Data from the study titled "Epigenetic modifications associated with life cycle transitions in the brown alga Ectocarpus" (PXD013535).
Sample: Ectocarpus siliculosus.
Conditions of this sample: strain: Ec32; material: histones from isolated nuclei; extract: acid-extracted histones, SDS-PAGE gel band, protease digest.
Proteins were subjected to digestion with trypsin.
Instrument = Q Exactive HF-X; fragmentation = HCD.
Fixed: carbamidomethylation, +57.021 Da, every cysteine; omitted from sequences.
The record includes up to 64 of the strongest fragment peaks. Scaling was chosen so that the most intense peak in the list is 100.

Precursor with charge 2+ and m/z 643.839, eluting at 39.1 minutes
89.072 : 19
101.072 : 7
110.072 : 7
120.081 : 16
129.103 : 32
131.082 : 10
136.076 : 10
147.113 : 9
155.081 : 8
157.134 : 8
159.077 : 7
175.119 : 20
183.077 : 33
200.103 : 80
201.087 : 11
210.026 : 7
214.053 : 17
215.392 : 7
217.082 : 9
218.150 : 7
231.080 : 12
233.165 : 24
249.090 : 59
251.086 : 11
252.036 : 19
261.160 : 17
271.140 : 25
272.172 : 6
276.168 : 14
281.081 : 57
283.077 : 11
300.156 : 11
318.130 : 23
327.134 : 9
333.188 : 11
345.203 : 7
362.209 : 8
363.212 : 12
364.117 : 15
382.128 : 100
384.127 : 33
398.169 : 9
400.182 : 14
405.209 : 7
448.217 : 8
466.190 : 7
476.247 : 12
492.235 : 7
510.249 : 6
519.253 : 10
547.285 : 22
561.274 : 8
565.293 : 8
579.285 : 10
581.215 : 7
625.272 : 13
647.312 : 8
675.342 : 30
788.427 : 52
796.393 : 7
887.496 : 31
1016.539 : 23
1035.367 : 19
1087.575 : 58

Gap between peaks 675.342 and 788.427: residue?
The gap is 113.085, which matches leucine or isoleucine (L/I), residue mass 113.084.

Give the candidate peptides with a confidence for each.
1) AQAEVLQAAETR: 99%

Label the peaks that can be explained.
175.119 y1
276.168 y2
405.209 y3
476.247 y4
547.285 y5
675.342 y6
788.427 y7
887.496 y8
1016.539 y9
1087.575 y10
200.103 b2
271.140 b3
400.182 b4
183.077 b2-NH3
300.156 internal AEV
101.072 Q immonium

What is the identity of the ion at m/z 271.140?
At m/z 271.140: b3, corresponding to the first 3 residues (AQA), charge 1+.

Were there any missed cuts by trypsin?
No.

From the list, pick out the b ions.
b2, b3 and b4.

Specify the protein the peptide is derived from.
Soluble pyridine nucleotide transhydrogenase (Esi_0014_0002, D8LER9), residues 11 to 22.